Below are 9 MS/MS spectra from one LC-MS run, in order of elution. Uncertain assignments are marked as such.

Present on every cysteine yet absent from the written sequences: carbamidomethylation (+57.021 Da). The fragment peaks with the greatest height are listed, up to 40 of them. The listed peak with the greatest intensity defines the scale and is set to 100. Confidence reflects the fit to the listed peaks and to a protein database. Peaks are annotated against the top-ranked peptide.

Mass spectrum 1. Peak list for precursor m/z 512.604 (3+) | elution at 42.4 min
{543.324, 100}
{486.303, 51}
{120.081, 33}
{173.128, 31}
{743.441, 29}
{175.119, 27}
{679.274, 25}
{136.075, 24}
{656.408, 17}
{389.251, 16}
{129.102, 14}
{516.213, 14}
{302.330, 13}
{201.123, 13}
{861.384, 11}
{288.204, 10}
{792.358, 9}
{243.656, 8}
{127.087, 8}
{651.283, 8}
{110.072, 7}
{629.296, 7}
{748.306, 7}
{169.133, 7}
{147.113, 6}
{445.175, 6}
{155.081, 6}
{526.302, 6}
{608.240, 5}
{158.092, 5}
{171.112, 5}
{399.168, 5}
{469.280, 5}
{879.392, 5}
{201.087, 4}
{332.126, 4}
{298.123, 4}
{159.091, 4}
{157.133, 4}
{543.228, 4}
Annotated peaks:
175.119	y(1)
288.204	y(2)
389.251	y(3)
486.303	y(4)
243.656	y(4)²⁺
543.324	y(5)
656.408	y(6)
743.441	y(7)
608.240	b(5)
679.274	b(6)
792.358	b(7)
879.392	b(8)
158.092	y(1)-NH3
469.280	y(4)-NH3
526.302	y(5)-NH3
861.384	b(8)-H2O
651.283	a(6)
127.087	int. GP-CO
155.081	int. GP
171.112	int. IG
173.128	int. IS-CO
201.087	int. EA
201.123	int. IS
332.126	int. MEA
445.175	int. PSME
516.213	int. PSMEA
629.296	int. PSMEAI
136.075	imm Y
Top candidate: YPSMEAISIGPTIR isolated at M+1 [secure, 99%]
Residues whose order the peaks leave open: Y1-E5

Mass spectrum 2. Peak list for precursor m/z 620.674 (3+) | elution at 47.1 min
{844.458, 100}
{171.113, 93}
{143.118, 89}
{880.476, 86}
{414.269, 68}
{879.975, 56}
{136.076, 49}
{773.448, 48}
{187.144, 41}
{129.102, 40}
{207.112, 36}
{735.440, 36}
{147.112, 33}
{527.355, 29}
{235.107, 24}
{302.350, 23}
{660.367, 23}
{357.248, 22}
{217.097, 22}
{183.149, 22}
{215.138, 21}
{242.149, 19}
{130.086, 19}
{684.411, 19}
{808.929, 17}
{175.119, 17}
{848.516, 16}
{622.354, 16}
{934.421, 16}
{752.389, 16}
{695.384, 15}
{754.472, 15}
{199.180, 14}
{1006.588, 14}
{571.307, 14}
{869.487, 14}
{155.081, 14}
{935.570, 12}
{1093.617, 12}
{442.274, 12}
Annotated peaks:
147.112	y(1)
357.248	y(3)
414.269	y(4)
527.355	y(5)
754.472	y(7)
752.389	y(13)²⁺
808.929	y(14)²⁺
844.458	y(15)²⁺
879.975	y(16)²⁺
171.113	b(2)
242.149	b(3)
129.102	y(1)-H2O
130.086	y(1)-NH3
143.118	a(2)
155.081	int. GP
207.112	int. SF-CO
217.097	int. SF-H2O
235.107	int. SF
880.476	y(16)²⁺ isotope
Top candidate: VAALDRESFDNLLGPLK isolated at M+2 [secure, 99%]
Residues whose order the peaks leave open: D5-D10, N11-L12, P15-L16

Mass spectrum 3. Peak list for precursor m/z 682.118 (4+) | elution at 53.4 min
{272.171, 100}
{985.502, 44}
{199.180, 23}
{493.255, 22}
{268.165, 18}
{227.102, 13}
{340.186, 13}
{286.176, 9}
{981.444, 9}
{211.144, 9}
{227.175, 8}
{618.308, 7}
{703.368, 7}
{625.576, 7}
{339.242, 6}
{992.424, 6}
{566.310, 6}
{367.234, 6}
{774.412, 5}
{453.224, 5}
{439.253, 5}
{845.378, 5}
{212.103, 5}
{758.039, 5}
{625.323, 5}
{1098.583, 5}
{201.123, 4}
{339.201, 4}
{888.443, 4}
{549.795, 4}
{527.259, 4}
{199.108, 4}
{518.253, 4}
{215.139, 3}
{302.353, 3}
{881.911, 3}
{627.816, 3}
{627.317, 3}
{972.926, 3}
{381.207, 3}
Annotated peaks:
453.224	y(3)
566.310	y(4)
703.368	y(5)
774.412	y(6)
888.443	y(7)
985.502	y(8)
493.255	y(8)²⁺
1098.583	y(9)
549.795	y(9)²⁺
625.323	y(21)⁴⁺
227.175	b(2)
199.180	a(2)
339.201	int. PLQ
625.576	y(21)⁴⁺ isotope
Top candidate: LLPLQGQQHYTLSFLPNAHIFMR isolated at M+1 [probable, 90%]
Residues whose order the peaks leave open: P3-F14, F21-R23

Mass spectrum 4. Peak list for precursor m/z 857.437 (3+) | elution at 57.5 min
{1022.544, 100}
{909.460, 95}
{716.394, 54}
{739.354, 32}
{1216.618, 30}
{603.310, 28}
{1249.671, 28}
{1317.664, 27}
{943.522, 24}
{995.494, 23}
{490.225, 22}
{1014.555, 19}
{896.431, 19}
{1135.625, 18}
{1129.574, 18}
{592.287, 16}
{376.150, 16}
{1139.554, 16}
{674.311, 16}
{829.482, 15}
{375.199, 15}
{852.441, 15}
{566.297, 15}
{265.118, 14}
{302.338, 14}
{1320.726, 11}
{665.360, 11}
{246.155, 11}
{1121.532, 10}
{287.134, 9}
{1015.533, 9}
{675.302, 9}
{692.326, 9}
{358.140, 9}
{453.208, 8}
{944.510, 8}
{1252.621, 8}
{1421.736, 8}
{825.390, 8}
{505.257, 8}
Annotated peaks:
246.155	y(2)
375.199	y(3)
490.225	y(4)
603.310	y(5)
716.394	y(6)
829.482	y(7)
943.522	y(8)
1014.555	y(9)
1129.574	y(10)
1216.618	y(11)
1317.664	y(12)
453.208	b(4)
566.297	b(5)
665.360	b(6)
825.390	b(7)
896.431	b(8)
995.494	b(9)
1139.554	b(11)
1252.621	b(12)
1121.532	b(11)-H2O
Top candidate: IDSHIVCAVSGLTSDANILIDEAR isolated at M+1 [secure, 99%]
Residues whose order the peaks leave open: I1-H4, S10-G11, A23-R24

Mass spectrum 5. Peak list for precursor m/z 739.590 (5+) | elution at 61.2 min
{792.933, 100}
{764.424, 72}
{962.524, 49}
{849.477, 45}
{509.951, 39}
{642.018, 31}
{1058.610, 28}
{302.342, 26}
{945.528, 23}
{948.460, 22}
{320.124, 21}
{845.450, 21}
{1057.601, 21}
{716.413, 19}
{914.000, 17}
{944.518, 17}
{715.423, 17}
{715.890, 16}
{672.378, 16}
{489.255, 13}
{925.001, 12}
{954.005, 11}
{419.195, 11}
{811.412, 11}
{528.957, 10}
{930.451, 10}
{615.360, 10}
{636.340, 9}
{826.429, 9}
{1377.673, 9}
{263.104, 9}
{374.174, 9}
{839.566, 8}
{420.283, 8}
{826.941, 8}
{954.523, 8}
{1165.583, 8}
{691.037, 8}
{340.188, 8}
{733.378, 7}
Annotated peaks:
839.566	y(7)
420.283	y(7)²⁺
615.360	y(10)²⁺
672.378	y(11)²⁺
715.890	y(12)²⁺
764.424	y(13)²⁺
509.951	y(13)³⁺
792.933	y(14)²⁺
528.957	y(14)³⁺
849.477	y(15)²⁺
914.000	y(16)²⁺
962.524	y(17)²⁺
642.018	y(17)³⁺
691.037	y(18)³⁺
845.450	b(8)
1377.673	b(12)
811.412	b(14)²⁺
954.005	y(17)-NH3²⁺
340.188	int. PEL
374.174	int. FPE
Top candidate: ASVQAFLQDNRFPFFPELGPSNFQDLLKRPGR isolated at M+2 [probable, 90%]
Residues whose order the peaks leave open: A1-Q8, D9-F12, P13-F14, F23-D25, L26-R32

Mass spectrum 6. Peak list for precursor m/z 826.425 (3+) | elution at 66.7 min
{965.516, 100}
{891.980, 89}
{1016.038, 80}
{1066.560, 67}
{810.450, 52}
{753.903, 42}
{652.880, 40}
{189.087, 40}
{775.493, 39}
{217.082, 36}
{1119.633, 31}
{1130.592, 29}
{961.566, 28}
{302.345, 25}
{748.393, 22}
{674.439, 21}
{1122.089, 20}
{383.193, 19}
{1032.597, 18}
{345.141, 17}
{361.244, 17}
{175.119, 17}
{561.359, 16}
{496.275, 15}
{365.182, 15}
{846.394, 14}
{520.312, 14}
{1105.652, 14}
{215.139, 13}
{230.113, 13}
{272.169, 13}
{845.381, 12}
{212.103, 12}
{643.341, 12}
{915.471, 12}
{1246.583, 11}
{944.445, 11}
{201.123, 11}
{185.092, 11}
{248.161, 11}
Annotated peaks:
175.119	y(1)
272.169	y(2)
652.880	y(11)²⁺
753.903	y(13)²⁺
810.450	y(14)²⁺
891.980	y(15)²⁺
965.516	y(16)²⁺
1016.038	y(17)²⁺
1066.560	y(18)²⁺
1130.592	y(19)²⁺
217.082	b(2)
345.141	b(3)
189.087	a(2)
201.123	int. LS
212.103	int. QT-H2O
230.113	int. QT
Top candidate: SEQTTFYLSDIIGFAEVFRPR isolated at M+1 [secure, 99%]
Residues whose order the peaks leave open: S1-E2, S9-D10, I11-R19

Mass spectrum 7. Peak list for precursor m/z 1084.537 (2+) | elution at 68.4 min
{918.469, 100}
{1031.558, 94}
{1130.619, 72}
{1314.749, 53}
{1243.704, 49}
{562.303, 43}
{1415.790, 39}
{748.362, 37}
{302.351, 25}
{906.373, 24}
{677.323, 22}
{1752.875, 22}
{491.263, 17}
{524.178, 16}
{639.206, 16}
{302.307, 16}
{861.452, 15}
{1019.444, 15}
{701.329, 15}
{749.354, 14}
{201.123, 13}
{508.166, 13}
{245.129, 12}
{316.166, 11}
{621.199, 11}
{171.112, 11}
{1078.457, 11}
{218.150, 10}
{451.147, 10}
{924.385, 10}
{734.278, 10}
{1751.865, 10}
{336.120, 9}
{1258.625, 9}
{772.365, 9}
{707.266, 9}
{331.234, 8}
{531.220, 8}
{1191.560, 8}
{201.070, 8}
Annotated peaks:
218.150	y(2)
331.234	y(3)
491.263	y(4)
562.303	y(5)
677.323	y(6)
748.362	y(7)
861.452	y(8)
918.469	y(9)
1031.558	y(10)
1130.619	y(11)
1243.704	y(12)
1314.749	y(13)
1415.790	y(14)
524.178	b(5)
639.206	b(6)
924.385	b(9)
201.123	y(2)-NH3
621.199	b(6)-H2O
734.278	b(7)-H2O
906.373	b(9)-H2O
1019.444	b(10)-H2O
171.112	int. LG
336.120	int. YGD
451.147	int. YGDD
Top candidate: MGYGDDLTALVLGIADACLAK isolated at M+1 [secure, 99%]
Residues whose order the peaks leave open: M1-D5, A20-K21

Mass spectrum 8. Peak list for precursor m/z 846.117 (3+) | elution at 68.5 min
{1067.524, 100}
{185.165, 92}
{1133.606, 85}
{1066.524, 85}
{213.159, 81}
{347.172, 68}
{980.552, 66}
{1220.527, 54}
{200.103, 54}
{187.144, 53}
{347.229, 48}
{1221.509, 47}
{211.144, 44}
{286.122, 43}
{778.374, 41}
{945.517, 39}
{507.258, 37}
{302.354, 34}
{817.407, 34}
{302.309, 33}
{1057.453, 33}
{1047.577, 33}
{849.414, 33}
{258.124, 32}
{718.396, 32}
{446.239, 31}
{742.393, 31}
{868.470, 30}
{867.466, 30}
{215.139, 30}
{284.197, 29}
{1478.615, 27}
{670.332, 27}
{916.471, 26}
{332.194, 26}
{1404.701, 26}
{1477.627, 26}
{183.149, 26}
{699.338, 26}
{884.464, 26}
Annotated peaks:
347.229	y(3)
718.396	y(6)
945.517	y(8)
1133.606	y(10)
1404.701	y(13)
215.139	b(2)
742.393	b(6)
884.464	b(8)
817.407	y(15)-NH3²⁺
187.144	a(2)
284.197	a(3)
670.332	int. PLMWAA
Top candidate: ITPLMWAAFVGDVSTVQEEISLK isolated at M+2 [probable, 90%]
Residues whose order the peaks leave open: I1-T2, P3-W6, F9-V10, G11-V13, S14-T15, V16-Q17, E18-I20, S21-K23

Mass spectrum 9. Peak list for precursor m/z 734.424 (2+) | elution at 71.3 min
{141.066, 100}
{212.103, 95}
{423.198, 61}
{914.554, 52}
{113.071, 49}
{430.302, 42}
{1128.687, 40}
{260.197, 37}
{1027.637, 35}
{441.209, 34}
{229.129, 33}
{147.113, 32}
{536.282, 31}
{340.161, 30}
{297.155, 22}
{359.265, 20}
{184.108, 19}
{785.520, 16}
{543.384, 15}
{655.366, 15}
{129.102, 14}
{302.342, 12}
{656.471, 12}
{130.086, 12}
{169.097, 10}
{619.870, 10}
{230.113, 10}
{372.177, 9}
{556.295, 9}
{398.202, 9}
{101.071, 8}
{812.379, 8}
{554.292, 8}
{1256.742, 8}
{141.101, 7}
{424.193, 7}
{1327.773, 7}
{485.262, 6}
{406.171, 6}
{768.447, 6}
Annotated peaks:
147.113	y(1)
260.197	y(2)
359.265	y(3)
430.302	y(4)
543.384	y(5)
656.471	y(6)
914.554	y(8)
1027.637	y(9)
1128.687	y(10)
1256.742	y(11)
1327.773	y(12)
141.066	b(1)
212.103	b(2)
340.161	b(3)
441.209	b(4)
554.292	b(5)
812.379	b(7)
129.102	y(1)-H2O
130.086	y(1)-NH3
619.870	y(11)-H2O²⁺
423.198	b(4)-H2O
536.282	b(5)-H2O
113.071	a(1)
184.108	a(2)
230.113	int. QT
372.177	int. IEE
485.262	int. IEEL
101.071	imm Q
Top candidate: (+43.01)-PAQTIEELIAVIK [favoured, 80%]; or other [outside chance, 20%]

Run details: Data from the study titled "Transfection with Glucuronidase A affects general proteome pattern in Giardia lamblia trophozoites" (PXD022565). The sample originates from Giardia duodenalis assemblage B. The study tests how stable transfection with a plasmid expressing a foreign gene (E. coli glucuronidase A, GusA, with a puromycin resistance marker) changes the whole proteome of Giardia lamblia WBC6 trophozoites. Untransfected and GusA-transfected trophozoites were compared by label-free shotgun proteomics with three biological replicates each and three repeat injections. Experimental condition: strain: WBC6; material: trophozoites; genotype: wild type (untransfected); medium: modified TYI-S-33. The proteins had been digested by trypsin. Spectra from Q Exactive HF, fragmentation method HCD.